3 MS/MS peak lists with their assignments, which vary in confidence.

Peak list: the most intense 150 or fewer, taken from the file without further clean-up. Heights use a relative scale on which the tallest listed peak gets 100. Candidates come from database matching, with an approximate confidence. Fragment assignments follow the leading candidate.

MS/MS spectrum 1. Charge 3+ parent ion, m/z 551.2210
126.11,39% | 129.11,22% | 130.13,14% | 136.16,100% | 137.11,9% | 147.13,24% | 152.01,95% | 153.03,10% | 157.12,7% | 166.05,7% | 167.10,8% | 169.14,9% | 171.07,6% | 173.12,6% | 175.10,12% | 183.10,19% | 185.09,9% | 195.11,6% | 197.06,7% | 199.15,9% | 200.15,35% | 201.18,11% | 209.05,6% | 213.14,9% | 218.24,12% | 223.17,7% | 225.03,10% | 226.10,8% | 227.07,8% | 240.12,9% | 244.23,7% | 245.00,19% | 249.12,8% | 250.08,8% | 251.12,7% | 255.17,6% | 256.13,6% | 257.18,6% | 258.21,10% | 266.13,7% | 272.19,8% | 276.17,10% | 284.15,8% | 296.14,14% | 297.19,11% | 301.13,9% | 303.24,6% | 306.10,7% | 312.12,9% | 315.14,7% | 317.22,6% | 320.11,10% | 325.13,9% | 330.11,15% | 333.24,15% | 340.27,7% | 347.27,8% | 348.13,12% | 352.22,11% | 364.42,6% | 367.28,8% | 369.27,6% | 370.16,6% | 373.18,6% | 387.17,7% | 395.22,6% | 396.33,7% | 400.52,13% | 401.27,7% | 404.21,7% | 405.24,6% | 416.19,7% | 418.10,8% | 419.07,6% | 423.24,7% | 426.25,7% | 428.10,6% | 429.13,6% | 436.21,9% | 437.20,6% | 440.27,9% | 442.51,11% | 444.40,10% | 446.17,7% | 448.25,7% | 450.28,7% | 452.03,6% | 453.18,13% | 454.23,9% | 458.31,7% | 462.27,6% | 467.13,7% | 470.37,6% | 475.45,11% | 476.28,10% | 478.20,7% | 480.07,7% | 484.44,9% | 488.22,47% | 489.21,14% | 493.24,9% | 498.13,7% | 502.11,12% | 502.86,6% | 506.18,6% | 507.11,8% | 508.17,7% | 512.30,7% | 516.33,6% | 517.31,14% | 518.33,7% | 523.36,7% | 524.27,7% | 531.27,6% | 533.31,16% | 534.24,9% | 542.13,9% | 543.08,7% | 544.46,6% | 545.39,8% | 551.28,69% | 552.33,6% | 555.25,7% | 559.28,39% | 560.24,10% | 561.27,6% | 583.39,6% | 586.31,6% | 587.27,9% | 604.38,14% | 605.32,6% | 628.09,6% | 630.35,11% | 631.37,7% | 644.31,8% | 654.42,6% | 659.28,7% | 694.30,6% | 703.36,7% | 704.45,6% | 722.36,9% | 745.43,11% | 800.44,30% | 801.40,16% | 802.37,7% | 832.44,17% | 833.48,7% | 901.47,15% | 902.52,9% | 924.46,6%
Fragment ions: 147.13 [y1] | 276.17 [y2] | 333.24 [y3] | 448.25 [y4] | 272.19 [b2] | 488.22 [b4] | 722.36 [b6] | 258.21 [y2-H2O] | 630.35 [y6-H2O] | 832.44 [y8-H3PO4] | 396.33 [b7-H3PO4++] | 129.11 [a1 or y1-H2O] | 559.28 [b5 or b9++] | 545.39 [p-H2O+++] | 136.16 [imm. Y] | 489.21 [b4 isotope] | 833.48 [y8-H3PO4 isotope]
Possible peptides:
1) RDTDAYS[+79.9663]DLSDGEK 0.55
2) RDTDAYSDLS[+79.9663]DGEK 0.40

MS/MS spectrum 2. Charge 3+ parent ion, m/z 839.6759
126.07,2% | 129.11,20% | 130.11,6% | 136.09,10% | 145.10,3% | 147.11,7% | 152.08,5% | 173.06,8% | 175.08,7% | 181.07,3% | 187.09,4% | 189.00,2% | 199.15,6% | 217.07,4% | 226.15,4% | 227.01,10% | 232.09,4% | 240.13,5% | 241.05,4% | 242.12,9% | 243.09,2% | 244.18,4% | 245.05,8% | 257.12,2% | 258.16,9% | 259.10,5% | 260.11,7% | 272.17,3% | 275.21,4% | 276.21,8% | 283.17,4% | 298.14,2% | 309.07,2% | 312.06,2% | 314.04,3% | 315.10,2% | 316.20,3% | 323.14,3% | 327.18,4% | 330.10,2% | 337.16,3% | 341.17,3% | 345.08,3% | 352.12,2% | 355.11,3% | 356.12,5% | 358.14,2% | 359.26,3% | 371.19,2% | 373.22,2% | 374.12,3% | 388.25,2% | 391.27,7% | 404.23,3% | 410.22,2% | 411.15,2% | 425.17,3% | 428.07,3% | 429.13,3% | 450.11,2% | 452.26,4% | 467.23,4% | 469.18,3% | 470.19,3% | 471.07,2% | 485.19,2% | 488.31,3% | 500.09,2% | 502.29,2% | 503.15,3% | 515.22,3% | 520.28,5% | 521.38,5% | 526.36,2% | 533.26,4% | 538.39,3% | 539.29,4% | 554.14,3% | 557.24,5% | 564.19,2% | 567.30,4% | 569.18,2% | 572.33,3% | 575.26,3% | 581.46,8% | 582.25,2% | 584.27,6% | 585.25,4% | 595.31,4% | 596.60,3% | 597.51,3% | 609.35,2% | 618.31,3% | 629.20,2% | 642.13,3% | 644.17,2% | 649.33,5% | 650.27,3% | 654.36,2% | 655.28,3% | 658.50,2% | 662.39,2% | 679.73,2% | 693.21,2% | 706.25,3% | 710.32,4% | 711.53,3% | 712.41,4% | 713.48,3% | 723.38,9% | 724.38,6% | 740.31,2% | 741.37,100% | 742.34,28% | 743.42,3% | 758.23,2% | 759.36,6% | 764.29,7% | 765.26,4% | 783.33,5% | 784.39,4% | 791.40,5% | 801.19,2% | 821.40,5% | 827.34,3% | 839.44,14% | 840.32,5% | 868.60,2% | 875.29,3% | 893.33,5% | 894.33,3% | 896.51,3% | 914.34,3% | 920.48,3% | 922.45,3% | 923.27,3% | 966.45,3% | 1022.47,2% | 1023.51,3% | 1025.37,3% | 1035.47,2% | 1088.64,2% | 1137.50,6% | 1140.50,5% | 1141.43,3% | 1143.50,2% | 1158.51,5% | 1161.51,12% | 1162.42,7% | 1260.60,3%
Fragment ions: -
Possible peptides: no peptide assigned

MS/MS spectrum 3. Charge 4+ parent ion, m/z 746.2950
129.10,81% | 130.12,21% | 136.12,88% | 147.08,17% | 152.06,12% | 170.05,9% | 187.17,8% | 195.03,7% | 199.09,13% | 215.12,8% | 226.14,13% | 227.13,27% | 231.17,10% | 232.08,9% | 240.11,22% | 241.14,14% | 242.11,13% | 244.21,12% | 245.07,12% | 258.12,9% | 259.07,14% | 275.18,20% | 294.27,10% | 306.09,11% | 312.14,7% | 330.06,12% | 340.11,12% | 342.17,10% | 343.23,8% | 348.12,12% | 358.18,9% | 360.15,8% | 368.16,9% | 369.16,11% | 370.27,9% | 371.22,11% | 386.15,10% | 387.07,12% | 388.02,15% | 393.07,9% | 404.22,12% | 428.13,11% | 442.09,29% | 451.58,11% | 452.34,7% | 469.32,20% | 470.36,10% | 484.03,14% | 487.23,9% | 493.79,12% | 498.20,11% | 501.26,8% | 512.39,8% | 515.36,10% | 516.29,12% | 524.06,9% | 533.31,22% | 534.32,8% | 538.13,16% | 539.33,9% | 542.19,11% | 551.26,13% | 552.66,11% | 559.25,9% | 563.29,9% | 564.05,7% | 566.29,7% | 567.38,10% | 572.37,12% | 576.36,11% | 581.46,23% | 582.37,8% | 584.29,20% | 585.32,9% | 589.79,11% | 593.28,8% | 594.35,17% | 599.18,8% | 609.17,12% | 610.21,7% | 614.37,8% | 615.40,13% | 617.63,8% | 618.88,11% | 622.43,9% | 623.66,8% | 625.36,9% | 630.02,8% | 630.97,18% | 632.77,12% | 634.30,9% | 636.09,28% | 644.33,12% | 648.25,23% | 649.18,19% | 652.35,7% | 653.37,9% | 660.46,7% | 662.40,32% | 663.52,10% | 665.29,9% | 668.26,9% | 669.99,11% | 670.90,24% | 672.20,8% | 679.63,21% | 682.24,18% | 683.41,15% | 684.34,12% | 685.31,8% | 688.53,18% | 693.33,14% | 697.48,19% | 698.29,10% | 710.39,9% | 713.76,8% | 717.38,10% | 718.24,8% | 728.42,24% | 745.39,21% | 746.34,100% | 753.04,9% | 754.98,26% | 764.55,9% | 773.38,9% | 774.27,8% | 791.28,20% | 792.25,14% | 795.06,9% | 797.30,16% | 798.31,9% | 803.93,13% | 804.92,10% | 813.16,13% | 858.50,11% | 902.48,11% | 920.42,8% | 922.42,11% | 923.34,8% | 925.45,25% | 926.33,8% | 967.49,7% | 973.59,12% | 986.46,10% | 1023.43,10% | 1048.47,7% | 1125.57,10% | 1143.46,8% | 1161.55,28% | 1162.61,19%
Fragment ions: 147.08 [y1] | 275.18 [y2] | 404.22 [y3] | 533.31 [y4] | 662.40 [y5] | 791.28 [y6] | 920.42 [y7] | 858.50 [y14++] | 259.07 [b2] | 129.10 [y1-H2O] | 516.29 [b4 or y4-NH3] | 534.32 [y4 isotope] | 663.52 [y5 isotope]
Possible peptides:
1) EEKES[+79.9663]DDKPEIEDVGS[+79.9663]DEEEEEKK 0.99

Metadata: The biological source of the sample is Mus musculus. Measured on Orbitrap Fusion Lumos. Expect fragment mass errors of up to 0.5 m/z.